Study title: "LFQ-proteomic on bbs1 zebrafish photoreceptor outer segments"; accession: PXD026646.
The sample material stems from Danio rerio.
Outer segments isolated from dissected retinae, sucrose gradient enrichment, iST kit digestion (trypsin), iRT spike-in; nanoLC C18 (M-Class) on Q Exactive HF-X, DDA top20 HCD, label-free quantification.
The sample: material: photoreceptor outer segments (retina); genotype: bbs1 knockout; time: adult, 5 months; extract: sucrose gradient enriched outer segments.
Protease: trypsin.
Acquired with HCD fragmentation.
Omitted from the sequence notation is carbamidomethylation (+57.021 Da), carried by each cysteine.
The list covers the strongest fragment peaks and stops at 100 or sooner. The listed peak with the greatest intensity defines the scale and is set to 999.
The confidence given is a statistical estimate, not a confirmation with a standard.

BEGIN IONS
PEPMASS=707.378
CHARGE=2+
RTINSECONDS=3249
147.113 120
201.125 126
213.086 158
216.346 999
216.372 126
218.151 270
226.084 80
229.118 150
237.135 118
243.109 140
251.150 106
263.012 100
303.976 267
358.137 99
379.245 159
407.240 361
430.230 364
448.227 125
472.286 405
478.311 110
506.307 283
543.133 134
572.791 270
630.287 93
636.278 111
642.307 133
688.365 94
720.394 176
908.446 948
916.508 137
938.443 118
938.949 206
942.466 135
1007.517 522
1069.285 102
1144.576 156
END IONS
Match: GVIHVGYTDIPSR
Assignment confidence: probable, 90%
Mods: none
Chemical formula: C63H100N18O19
Share of listed intensity explained: 43%
Backbone bonds with an ion: 5 of 12
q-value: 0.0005
Source protein: NAD(P) transhydrogenase, mitochondrial isoform X1 (nnt, A0AC58I8H8)
Location: 363-375
Taxon: Danio rerio
Residues the ladder does not order: G1-I3, G6-Y7, T8-D9, I10-R13
Matched peaks:
379.245  a_4
407.240  b_4
472.286  y_4
478.311  a_5
506.307  b_5
572.791  y_10(2+)
688.365  y_6
908.446  y_8
942.466  b_9
1007.517  y_9
1144.576  y_10